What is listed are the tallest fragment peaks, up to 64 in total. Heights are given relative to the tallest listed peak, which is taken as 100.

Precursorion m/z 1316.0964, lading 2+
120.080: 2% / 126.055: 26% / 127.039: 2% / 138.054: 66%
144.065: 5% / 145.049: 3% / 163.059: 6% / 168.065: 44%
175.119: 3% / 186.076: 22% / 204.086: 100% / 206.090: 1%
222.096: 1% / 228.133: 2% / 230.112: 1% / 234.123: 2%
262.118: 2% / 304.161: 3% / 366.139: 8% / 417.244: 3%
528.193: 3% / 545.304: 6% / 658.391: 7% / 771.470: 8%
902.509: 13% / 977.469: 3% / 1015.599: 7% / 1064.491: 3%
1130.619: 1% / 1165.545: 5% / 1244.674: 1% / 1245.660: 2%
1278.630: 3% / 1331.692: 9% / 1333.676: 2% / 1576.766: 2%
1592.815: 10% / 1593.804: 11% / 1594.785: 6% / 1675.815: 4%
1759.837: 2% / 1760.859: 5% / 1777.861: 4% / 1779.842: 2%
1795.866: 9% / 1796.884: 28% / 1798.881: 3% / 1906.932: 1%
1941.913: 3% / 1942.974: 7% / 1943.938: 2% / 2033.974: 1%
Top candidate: NFSNDIMLLQLER with an N-glycan of about 1038 Da, composition not settled
Certainty: 90%
Lower-ranked matches: -
Annotation:
y1+	175.119
y2+	304.161
y3+	417.244
y4+	545.304
y5+	658.391
y6+	771.470
y7+	902.509
y8+	1015.599
y9+	1130.619
y10+	1244.674
y11+	1331.692
b2+	262.118
a2+	234.123
ox HexNAc fragment	138.054
ox HexNAc fragment	144.065
ox HexNAc-2H2O	168.065
ox HexNAc-H2O	186.076
ox HexNAc	204.086
ox HexHexNAc	366.139
ox Hex2HexNAc	528.193
Y0+	1592.815
Y1+	1795.866
imm(F)	120.080

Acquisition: The biological source of the sample is Homo sapiens. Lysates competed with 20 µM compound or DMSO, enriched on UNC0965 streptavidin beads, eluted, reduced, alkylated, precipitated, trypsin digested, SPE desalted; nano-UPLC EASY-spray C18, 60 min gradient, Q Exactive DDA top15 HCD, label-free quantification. Conditions of this sample: strain: peripheral blood mononuclear cells; material: whole cell lysate; extract: affinity pull-down on immobilised UNC0965 (biotinylated UNC0638). Digest: trypsin. Instrument: Q Exactive. Note that fragments of known charge are reported as if singly charged.